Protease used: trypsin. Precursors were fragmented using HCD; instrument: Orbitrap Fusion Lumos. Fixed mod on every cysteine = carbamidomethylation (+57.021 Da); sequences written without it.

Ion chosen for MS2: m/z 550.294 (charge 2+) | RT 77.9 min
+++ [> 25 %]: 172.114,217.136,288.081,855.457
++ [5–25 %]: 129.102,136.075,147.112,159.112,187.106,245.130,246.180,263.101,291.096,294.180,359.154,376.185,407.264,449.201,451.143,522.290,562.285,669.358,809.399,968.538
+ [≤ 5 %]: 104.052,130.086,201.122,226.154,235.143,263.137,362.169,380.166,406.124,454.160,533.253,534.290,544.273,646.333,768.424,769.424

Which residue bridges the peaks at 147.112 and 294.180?
Gap of 147.068 observed, consistent with residue mass 147.068 for phenylalanine (F).

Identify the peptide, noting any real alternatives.
MISVFDIFK
Confidence in the match: 99%

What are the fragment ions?
- 104.052: imm(M)
- 129.102: y1-18
- 130.086: y1-17
- 147.112: y1
- 159.112: int(SV-28)
- 187.106: int(SV)
- 201.122: int(IS)
- 217.136: a2
- 245.130: b2
- 263.101: int(FD)
- 294.180: y2
- 362.169: int(VFD)
- 376.185: int(FDI)
- 407.264: y3
- 449.201: int(SVFD)
- 522.290: y4
- 669.358: y5
- 768.424: y6
- 855.457: y7
- 968.538: y8

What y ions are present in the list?
y1, y2, y3, y4, y5, y6, y7 and y8.